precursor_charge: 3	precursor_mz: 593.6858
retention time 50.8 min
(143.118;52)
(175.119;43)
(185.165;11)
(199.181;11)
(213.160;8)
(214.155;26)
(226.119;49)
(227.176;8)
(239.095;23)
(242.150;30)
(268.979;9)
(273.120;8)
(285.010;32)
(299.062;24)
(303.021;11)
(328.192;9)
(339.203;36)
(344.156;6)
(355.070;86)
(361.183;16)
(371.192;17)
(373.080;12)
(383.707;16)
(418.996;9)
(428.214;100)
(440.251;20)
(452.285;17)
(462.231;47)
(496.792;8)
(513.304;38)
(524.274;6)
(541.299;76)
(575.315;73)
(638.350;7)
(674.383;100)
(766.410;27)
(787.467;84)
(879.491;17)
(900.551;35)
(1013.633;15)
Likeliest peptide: (+57.02)-IAEGIPQLLIVLTADR
Reliability: 0.65
Runners-up: none of these [0.35]
Neutral mass: 1778.036 Da
Matched peaks: 143.12 a1, 175.12 y1, 185.17 internal-IV-CO, 199.18 internal-LL-CO, 213.16 internal-IV, 214.16 a2, 226.12 internal-PQ, 227.18 internal-LL, 242.15 b2, 273.12 y2-NH3, 339.20 internal-IPQ, 344.16 y3-NH3, 361.18 y3, 371.19 b3, 428.21 b4, 452.29 internal-IPQL, 462.23 y4, 513.30 a5, 541.30 b5, 575.32 y5, 638.35 b6, 674.38 y6, 766.41 b7, 787.47 y7, 879.49 b8, 900.55 y8, 1013.63 y9

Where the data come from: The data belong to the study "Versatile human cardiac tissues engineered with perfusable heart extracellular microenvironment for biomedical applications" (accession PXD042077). Organism(s): Sus scrofa domesticus. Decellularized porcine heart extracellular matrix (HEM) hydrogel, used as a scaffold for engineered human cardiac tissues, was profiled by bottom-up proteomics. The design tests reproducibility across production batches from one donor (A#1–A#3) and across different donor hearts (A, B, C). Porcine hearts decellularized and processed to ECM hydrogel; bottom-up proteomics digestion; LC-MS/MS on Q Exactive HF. The protein sample was treated with trypsin for digestion. These are HCD spectra acquired on Q Exactive HF.